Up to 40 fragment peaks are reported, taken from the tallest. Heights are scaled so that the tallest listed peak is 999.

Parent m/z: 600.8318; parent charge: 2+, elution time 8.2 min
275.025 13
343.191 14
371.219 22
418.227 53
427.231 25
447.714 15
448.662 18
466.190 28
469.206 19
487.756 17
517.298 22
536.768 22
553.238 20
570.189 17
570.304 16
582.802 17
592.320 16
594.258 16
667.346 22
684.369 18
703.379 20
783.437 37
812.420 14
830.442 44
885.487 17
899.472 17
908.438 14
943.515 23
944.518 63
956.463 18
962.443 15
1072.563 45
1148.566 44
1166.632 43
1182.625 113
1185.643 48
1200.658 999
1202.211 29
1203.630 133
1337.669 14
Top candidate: KEGQAVAVPSSK (moderate, 75%)
Neutral mass: 1199.649 Da
Ion assignments:
1200.658,precursor
418.227,y4
1072.563,y11
783.437,b8
943.515,y10
517.298,y5
667.346,b7-NH3
684.369,b7
592.320,precursor-NH3(2+)

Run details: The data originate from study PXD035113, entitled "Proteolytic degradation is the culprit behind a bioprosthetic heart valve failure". In terms of species, the sample is from Homo sapiens. Leaflet tissue homogenised in T-PER with protease inhibitors, acetone precipitation, urea, DTT/iodoacetamide, trypsin digestion, C18 ZipTip desalting; nanoUHPLC C18 (Bruker Fifteen column), timsTOF Pro DDA-PASEF, positive mode. The proteins had been digested by trypsin.